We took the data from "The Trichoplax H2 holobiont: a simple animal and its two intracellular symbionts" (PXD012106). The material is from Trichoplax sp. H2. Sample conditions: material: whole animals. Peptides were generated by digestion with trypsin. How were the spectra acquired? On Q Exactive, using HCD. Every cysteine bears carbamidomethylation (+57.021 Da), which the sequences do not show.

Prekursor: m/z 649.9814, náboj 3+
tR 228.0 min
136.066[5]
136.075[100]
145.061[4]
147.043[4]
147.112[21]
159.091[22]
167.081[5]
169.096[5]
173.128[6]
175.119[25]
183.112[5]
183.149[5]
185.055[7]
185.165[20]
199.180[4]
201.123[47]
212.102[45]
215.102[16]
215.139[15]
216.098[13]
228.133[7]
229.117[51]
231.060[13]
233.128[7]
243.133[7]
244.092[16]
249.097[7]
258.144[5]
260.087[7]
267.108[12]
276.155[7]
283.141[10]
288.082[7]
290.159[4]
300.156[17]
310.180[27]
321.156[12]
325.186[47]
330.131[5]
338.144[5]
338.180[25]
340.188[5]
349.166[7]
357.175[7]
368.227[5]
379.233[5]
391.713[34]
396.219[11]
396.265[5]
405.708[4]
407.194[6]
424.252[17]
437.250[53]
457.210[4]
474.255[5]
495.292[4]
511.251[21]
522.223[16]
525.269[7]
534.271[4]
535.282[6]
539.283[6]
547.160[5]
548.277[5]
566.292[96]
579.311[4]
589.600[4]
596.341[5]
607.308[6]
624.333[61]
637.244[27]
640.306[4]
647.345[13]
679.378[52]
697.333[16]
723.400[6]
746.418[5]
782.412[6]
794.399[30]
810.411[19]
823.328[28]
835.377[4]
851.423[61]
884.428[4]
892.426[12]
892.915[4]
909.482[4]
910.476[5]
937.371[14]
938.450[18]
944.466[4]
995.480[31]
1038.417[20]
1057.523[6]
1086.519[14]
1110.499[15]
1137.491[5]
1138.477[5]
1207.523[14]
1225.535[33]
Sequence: VEAPNLVDDGSGDIEVYR
Conf.: 99%
Modifications: none; Formula: C83H130N22O32; Precursor error: +0.1 ppm; Explained intensity: 64%; Source protein: HP domain-containing protein (TRIADDRAFT_54421, B3RRZ6); Protein positions: 404-421; Observed mass: 1946.922 Da; Order not fixed by the main ion series: V1-E2, P4-N5
Annotated peaks: Imm-Y 136.08; internal-GS 145.06; internal-AP 169.10; y(1) 175.12; a(2) 201.12; internal-PN 212.10; internal-VD 215.10; internal-IE-CO 215.14; internal-NL 228.13; b(2) 229.12; internal-DD 231.06; internal-IE 243.13; internal-DGS 260.09; internal-APN 283.14; internal-DDG 288.08; b(3) 300.16; y(2)-NH3 321.16; internal-PNL 325.19; internal-VDD 330.13; y(2) 338.18; y(5)(2+) 340.19; internal-PNLV 424.25; y(3) 437.25; b(5) 511.25; internal-PNLVD 539.28; y(4)-H2O 548.28; y(4) 566.29; a(6) 596.34; b(6)-NH3 607.31; b(6) 624.33; y(5) 679.38; b(7) 723.40; y(6) 794.40; y(7) 851.42; y(8) 938.45; y(9) 995.48; y(10) 1110.50; b(12)-NH3 1137.49; y(11)-H2O 1207.52; y(11) 1225.54